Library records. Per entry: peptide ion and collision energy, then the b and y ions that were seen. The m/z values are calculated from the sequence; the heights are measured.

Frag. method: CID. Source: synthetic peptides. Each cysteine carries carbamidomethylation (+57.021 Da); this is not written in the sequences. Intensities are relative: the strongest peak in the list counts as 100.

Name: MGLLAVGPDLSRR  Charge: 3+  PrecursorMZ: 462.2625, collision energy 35
```text
189.069 : 8 <b2>
266.172 : 3 <y4^2>
302.153 : 20 <b3>
372.212 : 2 <y6^2>
400.722 : 26 <y7^2>
415.237 : 8 <b4>
450.257 : 25 <y8^2>
485.775 : 53 <y9^2>
486.274 : 38 <b5>
531.336 : 1 <y4>
542.317 : 43 <y10^2>
585.343 : 5 <b6>
598.859 : 32 <y11^2>
627.370 : 100 <y12^2>
```

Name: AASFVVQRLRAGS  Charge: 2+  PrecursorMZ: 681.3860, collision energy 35
```text
230.114 : 8 <b3>
377.182 : 14 <b4>
390.210 : 19 <y4>
430.243 : 14 <b8^2>
443.764 : 6 <y8^2>
476.250 : 25 <b5>
493.299 : 17 <y9^2>
503.294 : 33 <y5>
564.835 : 100 <b10^2>
566.833 : 64 <y10^2>
575.319 : 14 <b6>
600.354 : 28 <b11^2>
610.349 : 25 <y11^2>
628.865 : 58 <b12^2>
645.867 : 39 <y12^2>
659.395 : 72 <y6>
703.377 : 6 <b7>
787.453 : 8 <y7>
859.478 : 22 <b8>
886.522 : 11 <y8>
972.562 : 17 <b9>
985.590 : 3 <y9>
1132.659 : 3 <y10>
1256.722 : 3 <b12>
```

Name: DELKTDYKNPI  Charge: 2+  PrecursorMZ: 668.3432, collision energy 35
```text
229.155 : 97 <y2>
245.077 : 23 <b2>
343.198 : 34 <y3>
358.161 : 9 <b3>
471.293 : 9 <y4>
486.256 : 5 <b4>
489.766 : 16 <y8^2>
497.248 : 5 <b8^2>
546.308 : 100 <y9^2>
554.269 : 16 <b9^2>
587.304 : 16 <b5>
602.796 : 27 <b10^2>
610.830 : 38 <y10^2>
634.356 : 59 <y5>
702.330 : 69 <b6>
749.383 : 19 <y6>
850.430 : 52 <y7>
865.394 : 30 <b7>
978.525 : 27 <y8>
993.489 : 86 <b8>
1091.609 : 16 <y9>
1107.532 : 88 <b9>
```

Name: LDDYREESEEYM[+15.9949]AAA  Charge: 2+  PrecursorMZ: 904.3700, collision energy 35
```text
379.165 : 2 <y4>
542.228 : 4 <y5>
663.310 : 3 <b5>
671.271 : 2 <y6>
715.291 : 2 <b11^2>
732.801 : 3 <y12^2>
788.809 : 17 <b12^2>
790.315 : 2 <y13^2>
792.352 : 5 <b6>
800.313 : 2 <y7>
824.328 : 47 <b13^2>
859.846 : 100 <b14^2>
887.345 : 5 <y8>
921.395 : 7 <b7>
1008.427 : 3 <b8>
1137.469 : 11 <b9>
1145.430 : 1 <y10>
1266.512 : 11 <b10>
1429.575 : 7 <b11>
1576.611 : 3 <b12>
```

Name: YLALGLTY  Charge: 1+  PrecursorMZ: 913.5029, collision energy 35
```text
277.155 : 3 <b2>
283.129 : 3 <y2>
348.192 : 10 <b3>
396.213 : 1 <y3>
453.234 : 2 <y4>
461.276 : 8 <b4>
518.297 : 49 <b5>
566.318 : 26 <y5>
631.381 : 100 <b6>
637.356 : 24 <y6>
732.429 : 88 <b7>
750.440 : 3 <y7>
```

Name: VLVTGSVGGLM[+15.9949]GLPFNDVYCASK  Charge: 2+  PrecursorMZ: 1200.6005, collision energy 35
```text
413.276 : 3 <b4>
465.213 : 37 <y4>
470.297 : 2 <b5>
557.329 : 6 <b6>
628.276 : 66 <y5>
656.398 : 9 <b7>
657.313 : 6 <y11^2>
685.824 : 3 <y12^2>
713.419 : 12 <b8>
727.344 : 33 <y6>
759.342 : 3 <y13^2>
770.441 : 10 <b9>
815.884 : 1 <y14^2>
842.371 : 26 <y7>
844.395 : 3 <y15^2>
872.905 : 7 <y16^2>
883.525 : 16 <b10>
922.440 : 11 <y17^2>
956.414 : 42 <y8>
965.956 : 3 <y18^2>
994.466 : 28 <y19^2>
1030.560 : 19 <b11>
1044.990 : 52 <y20^2>
1087.582 : 16 <b12>
1094.524 : 19 <y21^2>
1103.483 : 12 <y9>
1151.066 : 3 <y22^2>
1297.718 : 2 <b14>
1313.620 : 25 <y11>
1370.641 : 100 <y12>
1444.787 : 8 <b15>
1517.676 : 64 <y13>
1558.830 : 7 <b16>
1630.760 : 11 <y14>
1673.857 : 6 <b17>
1687.782 : 29 <y15>
1744.803 : 88 <y16>
1772.925 : 15 <b18>
1843.872 : 10 <y17>
1930.904 : 3 <y18>
1935.988 : 9 <b19>
1987.925 : 6 <y19>
```

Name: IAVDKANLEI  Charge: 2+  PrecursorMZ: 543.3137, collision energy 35
```text
185.128 : 16 <b2>
261.145 : 6 <y2>
284.197 : 5 <b3>
299.682 : 1 <b6^2>
374.229 : 4 <y3>
399.224 : 5 <b4>
413.245 : 4 <b8^2>
451.253 : 9 <y8^2>
477.766 : 100 <b9^2>
486.772 : 2 <y9^2>
488.271 : 2 <y4>
527.319 : 4 <b5>
559.309 : 2 <y5>
598.356 : 4 <b6>
687.404 : 4 <y6>
712.399 : 10 <b7>
802.430 : 19 <y7>
825.483 : 32 <b8>
901.499 : 59 <y8>
954.525 : 32 <b9>
972.536 : 7 <y9>
```

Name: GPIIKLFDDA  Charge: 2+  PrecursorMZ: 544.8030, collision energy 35
```text
205.082 : 3 <y2>
268.166 : 5 <b3>
320.109 : 2 <y3>
381.250 : 4 <b4>
385.252 : 2 <b7^2>
411.224 : 2 <y7^2>
442.766 : 2 <b8^2>
467.177 : 35 <y4>
500.279 : 20 <b9^2>
509.345 : 8 <b5>
516.292 : 100 <y9^2>
580.261 : 3 <y5>
622.429 : 6 <b6>
708.356 : 17 <y6>
769.497 : 10 <b7>
821.440 : 18 <y7>
884.524 : 6 <b8>
934.524 : 5 <y8>
999.551 : 1 <b9>
```